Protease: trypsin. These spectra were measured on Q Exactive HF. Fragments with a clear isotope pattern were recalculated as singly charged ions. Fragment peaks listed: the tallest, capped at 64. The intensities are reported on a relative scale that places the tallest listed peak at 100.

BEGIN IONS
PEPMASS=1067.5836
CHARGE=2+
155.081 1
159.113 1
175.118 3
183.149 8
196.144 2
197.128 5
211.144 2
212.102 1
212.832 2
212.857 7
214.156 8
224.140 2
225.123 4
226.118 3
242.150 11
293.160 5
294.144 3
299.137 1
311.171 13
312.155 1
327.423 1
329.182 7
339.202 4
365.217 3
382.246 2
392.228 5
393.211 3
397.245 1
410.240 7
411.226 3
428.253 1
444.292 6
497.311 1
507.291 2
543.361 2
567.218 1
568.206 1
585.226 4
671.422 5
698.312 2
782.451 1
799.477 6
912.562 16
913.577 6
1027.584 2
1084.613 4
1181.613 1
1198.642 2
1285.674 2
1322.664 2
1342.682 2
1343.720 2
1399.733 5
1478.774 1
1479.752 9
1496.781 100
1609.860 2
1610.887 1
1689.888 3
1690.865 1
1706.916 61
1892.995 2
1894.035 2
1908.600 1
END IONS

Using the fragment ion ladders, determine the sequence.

Precursor (2+) at m/z 1067.5836: neutral mass 2133.153 Da.

Reading the y ions from the C-terminus, with water plus a proton (19.018) as the start:
y1 175.118: +156.100 = R
y? 444.292: +269.174 = a mass that would fit L/I + R
y? 543.361: +99.069 = V
y? 671.422: +128.061 = Q
y? 799.477: +128.055 = Q
y? 912.562: +113.085 = L/I
y? 1027.584: +115.022 = D
y? 1084.613: +57.029 = G
y? 1198.642: +114.029 = N
y? 1285.674: +87.032 = S
y? 1399.733: +114.059 = possibly N, or G + G
y? 1496.781: +97.048 = P
y? 1609.860: +113.079 = L/I
y? 1706.916: +97.056 = P
How far from the last y ion to MH+? 427.24 = a gap of unknown composition

b series, N-terminal end first, starting from the mass of a proton (1.007):
b2 242.150: +241.143 = a mass that would fit L/I + Q
b3 329.182: +87.032 = S
b4 428.253: +99.071 = V
b? 1690.865: +1262.612 = a gap of unknown composition

Result: [241.143 Da]SVPLP[114.059 Da]SNGDLQQV[269.174 Da]R, incomplete where a mass is shown. I and L are not distinguished.

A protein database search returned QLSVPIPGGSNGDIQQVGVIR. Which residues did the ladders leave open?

241.143 = QL (calculated 241.143)
114.059 = GG (calculated 114.043)
269.174 = GVI (calculated 269.174)
Whole peptide: calculated 2133.154 Da, measured 2133.153.

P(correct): 99%
Peaks accounted for: 155.081 = internal PG, 175.118 = y1, 183.149 = internal PI-CO, 197.128 = internal VP, 211.144 = internal PI, 212.102 = internal PGG, 214.156 = a2, 224.140 = b2-H2O, 225.123 = b2-NH3, 242.150 = b2, 299.137 = internal PGGS, 311.171 = b3-H2O, 312.155 = b3-NH3, 329.182 = b3, 365.217 = internal PIPG, 397.245 = internal LSVP, 410.240 = b4-H2O, 411.226 = b4-NH3, 428.253 = b4, 444.292 = y4, 507.291 = b5-H2O, 543.361 = y5, 671.422 = y6, 782.451 = y7-NH3, 799.477 = y7, 912.562 = y8, 1027.584 = y9, 1084.613 = y10, 1181.613 = y11-NH3, 1198.642 = y11, 1285.674 = y12, 1399.733 = y14, 1478.774 = y15-H2O, 1479.752 = y15-NH3, 1496.781 = y15, 1609.860 = y16, 1689.888 = y17-NH3, 1690.865 = b17, 1706.916 = y17, 1892.995 = y19